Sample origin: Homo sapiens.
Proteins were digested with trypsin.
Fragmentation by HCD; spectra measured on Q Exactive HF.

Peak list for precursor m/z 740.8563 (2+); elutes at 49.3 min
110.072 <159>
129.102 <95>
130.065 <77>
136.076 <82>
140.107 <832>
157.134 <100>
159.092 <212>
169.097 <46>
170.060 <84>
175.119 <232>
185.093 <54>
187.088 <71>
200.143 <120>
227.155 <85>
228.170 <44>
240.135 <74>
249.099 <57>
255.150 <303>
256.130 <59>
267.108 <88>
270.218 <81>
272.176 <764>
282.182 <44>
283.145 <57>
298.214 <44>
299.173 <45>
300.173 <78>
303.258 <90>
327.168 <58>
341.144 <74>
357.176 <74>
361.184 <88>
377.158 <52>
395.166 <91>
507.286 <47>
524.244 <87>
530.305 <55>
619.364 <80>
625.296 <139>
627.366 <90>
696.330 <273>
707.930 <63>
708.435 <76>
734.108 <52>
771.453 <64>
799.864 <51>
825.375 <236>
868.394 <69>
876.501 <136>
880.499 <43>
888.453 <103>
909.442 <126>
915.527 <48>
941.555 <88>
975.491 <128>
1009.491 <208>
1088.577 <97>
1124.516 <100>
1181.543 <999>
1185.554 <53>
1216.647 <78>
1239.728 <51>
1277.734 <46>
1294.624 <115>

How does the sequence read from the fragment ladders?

The neutral mass of the precursor (m/z 740.8563, 2+) is 1479.698 Da.

Beginning at water plus a proton (19.018), read the y ions from the C-terminus:
y1 175.119: +156.101 = R
y(n) 361.184: +186.065 = possibly W, or A + D, or E + G (order not shown)
y(n) 524.244: +163.060 = Y
y(n) 625.296: +101.052 = T
y(n) 696.330: +71.034 = A
y(n) 825.375: +129.045 = E
y(n) 1009.491: +184.116 = possibly A + L/I (order not shown)
y(n) 1124.516: +115.025 = D
y(n) 1181.543: +57.027 = G
y(n) 1294.624: +113.081 = L/I
Last y ion to whole peptide (MH+): 186.08 = W

Combined: WLGD<184.116>EATY<186.065>R. These steps give only the mass of each gap. L stands for leucine or isoleucine, which have the same mass.

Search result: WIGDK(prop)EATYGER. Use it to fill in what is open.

K(prop) accounts for the 184.116 gap (calc. 184.121).
GE accounts for the 186.065 gap (calc. 186.064).
The whole peptide comes to 1479.699 Da, against 1479.698 measured.

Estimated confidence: 90%
Marked peaks: 136.076: immonium Y, 159.092: immonium W, 175.119: y1, 272.176: a2, 300.173: b2, 357.176: int(GDK(prop)), 361.184: y3, 524.244: y4, 625.296: y5, 696.330: y6, 825.375: y7, 1009.491: y8, 1124.516: y9, 1181.543: y10, 1294.624: y11